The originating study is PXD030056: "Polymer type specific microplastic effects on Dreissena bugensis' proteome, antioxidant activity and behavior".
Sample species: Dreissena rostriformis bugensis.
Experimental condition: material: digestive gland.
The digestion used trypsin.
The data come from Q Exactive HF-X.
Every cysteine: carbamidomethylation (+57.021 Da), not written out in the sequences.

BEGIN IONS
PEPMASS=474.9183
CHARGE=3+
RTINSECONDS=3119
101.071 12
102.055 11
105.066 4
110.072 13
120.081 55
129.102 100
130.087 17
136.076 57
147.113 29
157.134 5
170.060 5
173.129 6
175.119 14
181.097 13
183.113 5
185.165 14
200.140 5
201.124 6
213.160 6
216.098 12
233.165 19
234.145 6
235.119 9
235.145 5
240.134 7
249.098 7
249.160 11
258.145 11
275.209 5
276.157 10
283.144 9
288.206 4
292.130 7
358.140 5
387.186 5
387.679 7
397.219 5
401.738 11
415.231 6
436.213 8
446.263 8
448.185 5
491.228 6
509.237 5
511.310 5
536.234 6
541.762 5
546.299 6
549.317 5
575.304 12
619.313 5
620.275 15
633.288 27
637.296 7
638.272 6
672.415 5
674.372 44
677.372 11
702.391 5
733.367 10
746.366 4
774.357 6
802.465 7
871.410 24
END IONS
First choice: LVQHAQIPMEEK - 0.99
Modified residues: none; Molecular formula: C62H103N17O19S; Explained intensity: 37%; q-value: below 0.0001; From protein: Syntaxin-binding protein 1 (DPMN_179480, A0A9D4IMD6); Location: 423-434
Interpreted peaks:
  147.113 y1
  276.157 y2
  536.234 y4
  633.288 y5
  746.366 y6
  541.762 y9++
  213.160 b2
  549.317 b5
  677.372 b6
  129.102 y1-H2O
  130.087 y1-NH3
  258.145 y2-H2O
  387.186 y3-H2O
  185.165 a2
  358.140 internal-PME
  101.071 imm(Q)
  102.055 imm(E)
  110.072 imm(H)